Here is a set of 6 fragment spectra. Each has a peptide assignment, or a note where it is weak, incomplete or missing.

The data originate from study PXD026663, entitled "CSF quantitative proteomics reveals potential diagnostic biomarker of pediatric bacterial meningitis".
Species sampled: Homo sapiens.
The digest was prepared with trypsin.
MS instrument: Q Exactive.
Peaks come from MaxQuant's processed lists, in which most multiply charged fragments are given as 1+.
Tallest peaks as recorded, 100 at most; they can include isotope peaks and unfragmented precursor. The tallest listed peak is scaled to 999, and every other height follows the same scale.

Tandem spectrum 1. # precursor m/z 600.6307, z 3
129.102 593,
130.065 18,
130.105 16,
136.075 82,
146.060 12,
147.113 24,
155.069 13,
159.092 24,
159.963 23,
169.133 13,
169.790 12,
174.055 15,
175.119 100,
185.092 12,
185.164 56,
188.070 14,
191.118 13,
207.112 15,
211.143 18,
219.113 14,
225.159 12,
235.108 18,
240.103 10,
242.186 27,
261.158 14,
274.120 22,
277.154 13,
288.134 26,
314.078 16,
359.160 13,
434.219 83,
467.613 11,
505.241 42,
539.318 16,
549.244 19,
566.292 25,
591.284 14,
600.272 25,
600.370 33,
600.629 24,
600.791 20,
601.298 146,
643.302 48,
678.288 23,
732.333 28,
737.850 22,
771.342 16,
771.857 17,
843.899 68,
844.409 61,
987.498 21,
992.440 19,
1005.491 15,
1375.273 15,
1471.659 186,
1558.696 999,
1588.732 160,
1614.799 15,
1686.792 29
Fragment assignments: [(175.12, "y1 +R"), (434.22, "y3 +MQ"), (549.24, "y4 +D"), (678.29, "y5 +E"), (987.50, "y8 +PLV"), (643.30, "y10^2 +FE(na)"), (1471.66, "y11 +W"), (1558.70, "y12 +S"), (1686.79, "y13 +K"), (843.90, "y13^2"), (242.19, "b2 +LK"), (771.34, "y12-NH3^2"), (225.16, "b2-NH3"), (600.63, "precursor^3"), (211.14, "int. PL"), (274.12, "int. SW"), (159.09, "immonium W"), (844.41, "y13^2 M+1")]
Candidate: LKSWFEPLVEDMQR, carrying a sodium ion in place of a proton (+21.982 Da) at an undetermined site (90%)
Taxon: Homo sapiens
Precursor neutral mass: 1798.870 Da

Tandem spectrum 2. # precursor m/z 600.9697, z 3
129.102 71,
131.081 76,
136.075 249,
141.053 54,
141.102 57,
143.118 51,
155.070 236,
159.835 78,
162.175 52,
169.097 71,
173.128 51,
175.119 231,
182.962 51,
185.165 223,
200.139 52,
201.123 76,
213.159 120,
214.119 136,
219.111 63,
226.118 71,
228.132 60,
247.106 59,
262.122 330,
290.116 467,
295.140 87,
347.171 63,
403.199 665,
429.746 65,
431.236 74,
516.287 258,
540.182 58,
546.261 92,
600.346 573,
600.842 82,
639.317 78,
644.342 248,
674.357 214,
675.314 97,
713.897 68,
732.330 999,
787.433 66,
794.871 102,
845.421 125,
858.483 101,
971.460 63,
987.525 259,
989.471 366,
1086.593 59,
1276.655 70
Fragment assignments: [(175.12, "y1 +R"), (675.31, "y5"), (732.33, "y6 +G"), (845.42, "y7 +L"), (989.47, "y9 +GS"), (290.12, "b2 +(cam)-TM"), (403.20, "b3 +L"), (516.29, "b4 +L"), (644.34, "b5 +Q"), (971.46, "y9-H2O"), (131.08, "a1"), (262.12, "a2"), (141.10, "int. PA-CO"), (169.10, "int. PA"), (173.13, "int. SL-CO"), (201.12, "int. SL"), (226.12, "int. QP"), (136.08, "immonium Y")]
Candidate: (cam)-TMLLQPAGSLGSYSYR (65%); alternatively TM(cam)LLQPAGSLGSYSYR (5%)
The peaks do not settle the modification site.
Precursor neutral mass: 1799.887 Da

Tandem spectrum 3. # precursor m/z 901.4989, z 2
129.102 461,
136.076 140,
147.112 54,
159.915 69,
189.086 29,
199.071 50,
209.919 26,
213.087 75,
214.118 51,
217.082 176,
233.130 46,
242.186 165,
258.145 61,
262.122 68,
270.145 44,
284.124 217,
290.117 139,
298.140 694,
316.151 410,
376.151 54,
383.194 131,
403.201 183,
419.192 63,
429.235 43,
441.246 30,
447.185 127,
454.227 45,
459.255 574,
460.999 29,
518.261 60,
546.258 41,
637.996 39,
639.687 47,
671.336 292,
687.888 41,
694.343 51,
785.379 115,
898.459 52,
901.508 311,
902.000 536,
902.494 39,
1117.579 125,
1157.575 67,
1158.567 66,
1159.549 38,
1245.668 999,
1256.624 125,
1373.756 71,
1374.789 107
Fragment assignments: [(147.11, "y1 +K"), (298.14, "y2 +E(na)"), (694.34, "y6"), (518.26, "y9^2 +LVE"), (1245.67, "y11 +PL"), (1373.76, "y12 +K"), (217.08, "b2 +DT"), (316.15, "b3 +V"), (429.24, "b4 +I"), (129.10, "y1-H2O"), (199.07, "b2-H2O"), (687.89, "b13-NH3^2"), (189.09, "a2"), (242.19, "int. IK"), (284.12, "int. PEG")]
Candidate: DTVIKPLLVEPEGLEK with a sodium ion in place of a proton (+21.982 Da); the site is not settled (90%)
Taxon: Homo sapiens
Precursor neutral mass: 1800.983 Da

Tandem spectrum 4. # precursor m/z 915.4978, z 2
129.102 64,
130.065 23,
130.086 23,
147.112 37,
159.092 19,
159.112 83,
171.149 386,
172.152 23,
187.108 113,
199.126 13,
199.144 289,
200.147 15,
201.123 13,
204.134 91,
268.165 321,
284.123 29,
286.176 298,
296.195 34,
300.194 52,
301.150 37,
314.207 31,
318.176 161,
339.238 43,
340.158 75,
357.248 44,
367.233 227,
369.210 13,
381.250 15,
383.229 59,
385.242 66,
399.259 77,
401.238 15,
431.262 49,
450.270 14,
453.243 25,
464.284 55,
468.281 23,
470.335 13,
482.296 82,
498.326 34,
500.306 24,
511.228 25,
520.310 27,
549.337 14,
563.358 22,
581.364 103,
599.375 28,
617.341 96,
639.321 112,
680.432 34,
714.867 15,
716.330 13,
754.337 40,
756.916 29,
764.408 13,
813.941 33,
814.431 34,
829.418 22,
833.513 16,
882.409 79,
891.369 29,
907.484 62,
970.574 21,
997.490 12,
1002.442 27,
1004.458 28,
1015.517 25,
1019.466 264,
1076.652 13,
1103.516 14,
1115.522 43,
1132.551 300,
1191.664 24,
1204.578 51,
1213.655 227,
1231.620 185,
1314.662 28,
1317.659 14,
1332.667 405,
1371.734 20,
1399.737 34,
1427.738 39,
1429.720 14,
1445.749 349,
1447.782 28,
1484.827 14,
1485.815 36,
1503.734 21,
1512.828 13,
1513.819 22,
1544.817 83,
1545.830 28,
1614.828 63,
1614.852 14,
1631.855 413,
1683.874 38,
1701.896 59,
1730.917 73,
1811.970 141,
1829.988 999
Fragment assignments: [(147.11, "y1 +K"), (204.13, "y2 +G"), (318.18, "y3 +N"), (431.26, "y4 +L"), (617.34, "y5 +W"), (882.41, "y7 +QD(na)"), (1019.47, "y8 +H"), (1132.55, "y9 +L"), (1231.62, "y10 +V"), (1332.67, "y11 +T"), (1445.75, "y12 +L"), (1544.82, "y13 +V"), (1631.86, "y14 +S"), (1730.92, "y15 +V"), (199.14, "b2 +VV"), (286.18, "b3 +S"), (385.24, "b4 +V"), (498.33, "b5 +L"), (599.38, "b6 +T"), (1076.65, "b10"), (1213.66, "b11 +D(na)"), (1399.74, "b12 +W"), (1512.83, "b13 +L"), (756.92, "b13^2"), (813.94, "b14^2 +N"), (1683.87, "b15 +G"), (129.10, "y1-H2O"), (130.09, "y1-NH3"), (187.11, "y2-NH3"), (301.15, "y3-NH3"), (1002.44, "y8-NH3"), (1115.52, "y9-NH3"), (1314.66, "y11-H2O"), (1427.74, "y12-H2O"), (714.87, "y12-NH3^2"), (764.41, "y13-NH3^2"), (1614.83, "y14-NH3"), (268.17, "b3-H2O"), (367.23, "b4-H2O"), (581.36, "b6-H2O"), (680.43, "b7-H2O"), (171.15, "a2"), (357.25, "a4"), (470.34, "a5"), (1371.73, "a12"), (1484.83, "a13"), (1829.99, "precursor"), (201.12, "int. TV"), (296.20, "int. VLT-H2O"), (300.19, "int. SVL"), (314.21, "int. VLT"), (399.26, "int. VSVL"), (401.24, "int. SVLT"), (159.09, "immonium W"), (172.15, "a2 M+1"), (200.15, "b2 M+1"), (1513.82, "b13 M+1"), (1545.83, "y13 M+1")]
Candidate: VVSVLTVLHQDWLNGK, carrying a sodium ion in place of a proton (+21.982 Da) at an undetermined site (90%)
Precursor neutral mass: 1828.981 Da

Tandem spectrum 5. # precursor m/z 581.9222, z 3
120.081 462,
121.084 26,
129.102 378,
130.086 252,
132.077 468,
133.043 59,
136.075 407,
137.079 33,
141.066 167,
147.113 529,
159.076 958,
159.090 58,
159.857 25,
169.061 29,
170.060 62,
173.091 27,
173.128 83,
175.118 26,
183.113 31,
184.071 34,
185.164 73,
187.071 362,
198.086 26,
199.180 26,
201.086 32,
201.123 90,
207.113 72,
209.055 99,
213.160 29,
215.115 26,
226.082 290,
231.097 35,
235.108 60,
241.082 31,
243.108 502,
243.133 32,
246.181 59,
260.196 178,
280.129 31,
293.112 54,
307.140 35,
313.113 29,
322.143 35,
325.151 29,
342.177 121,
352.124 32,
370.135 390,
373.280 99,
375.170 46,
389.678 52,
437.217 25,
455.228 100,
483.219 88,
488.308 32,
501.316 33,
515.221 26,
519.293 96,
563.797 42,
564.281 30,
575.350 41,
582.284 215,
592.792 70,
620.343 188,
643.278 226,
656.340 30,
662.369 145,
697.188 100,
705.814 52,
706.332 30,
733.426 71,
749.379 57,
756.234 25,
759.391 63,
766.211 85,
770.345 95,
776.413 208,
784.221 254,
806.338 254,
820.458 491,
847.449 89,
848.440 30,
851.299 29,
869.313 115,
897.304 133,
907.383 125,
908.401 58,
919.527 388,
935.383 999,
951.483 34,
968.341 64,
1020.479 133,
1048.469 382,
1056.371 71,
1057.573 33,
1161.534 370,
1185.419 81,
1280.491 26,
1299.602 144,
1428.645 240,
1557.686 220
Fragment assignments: [(147.11, "y1 +K"), (260.20, "y2 +L"), (373.28, "y3 +L"), (488.31, "y4 +D"), (662.37, "y6 +SS"), (776.41, "y7 +N"), (847.45, "y8 +A"), (592.79, "y11^2 +D(na)SL"), (1299.60, "y12 +D"), (1428.65, "y13 +E"), (1557.69, "y14 +E"), (187.07, "b2 +DA"), (697.19, "b6"), (784.22, "b7 +S"), (897.30, "b8 +L"), (968.34, "b9 +A"), (129.10, "y1-H2O"), (130.09, "y1-NH3"), (759.39, "y7-NH3"), (705.81, "y13-H2O^2"), (770.35, "y14-H2O^2"), (169.06, "b2-H2O"), (766.21, "b7-H2O"), (159.08, "a2"), (869.31, "a8")]
Candidate: DAEEDDSLANSSDLLK plus a sodium ion in place of a proton (+21.982 Da), site not determined (90%)
Taxon: Homo sapiens
Precursor neutral mass: 1742.745 Da

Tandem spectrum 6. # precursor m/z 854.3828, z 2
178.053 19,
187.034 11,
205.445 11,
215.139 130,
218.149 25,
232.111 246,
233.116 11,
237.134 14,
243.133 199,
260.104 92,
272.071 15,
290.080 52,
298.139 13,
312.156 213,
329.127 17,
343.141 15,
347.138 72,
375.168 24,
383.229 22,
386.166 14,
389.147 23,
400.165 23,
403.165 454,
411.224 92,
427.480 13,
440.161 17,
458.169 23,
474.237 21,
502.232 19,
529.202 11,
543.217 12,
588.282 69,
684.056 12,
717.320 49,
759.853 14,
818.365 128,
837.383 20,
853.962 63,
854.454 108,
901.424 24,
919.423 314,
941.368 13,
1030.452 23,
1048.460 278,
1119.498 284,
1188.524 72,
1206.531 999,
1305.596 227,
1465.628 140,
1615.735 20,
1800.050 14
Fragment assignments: [(218.15, "y2 +AK"), (588.28, "y5 +D(-h2o)C(cam)I"), (717.32, "y6 +E"), (818.37, "y7 +T"), (919.42, "y8 +T"), (1048.46, "y9 +E"), (1119.50, "y10 +A"), (1206.53, "y11 +S"), (1305.60, "y12 +V"), (1465.63, "y13 +C(cam)"), (243.13, "b2 +IE"), (403.17, "b3 +C(cam)"), (502.23, "b4 +V"), (474.24, "y4-NH3"), (1030.45, "y9-H2O"), (1188.52, "y11-H2O"), (215.14, "a2"), (375.17, "a3"), (232.11, "int. C(cam)V-CO"), (260.10, "int. C(cam)V"), (272.07, "int. EC(cam)-H2O"), (290.08, "int. EC(cam)"), (329.13, "int. C(cam)VS-H2O"), (347.14, "int. C(cam)VS"), (389.15, "int. EC(cam)V"), (233.12, "int. C(cam)V-CO M+1")]
Candidate: IEC(cam)VSAETTED(-h2o)C(cam)IAK (90%)
Mods: carbamidomethylation on C3, dehydration on D11 and carbamidomethylation on C12
Bonds covered: 10 of 14
Taxon: Homo sapiens
Precursor neutral mass: 1706.751 Da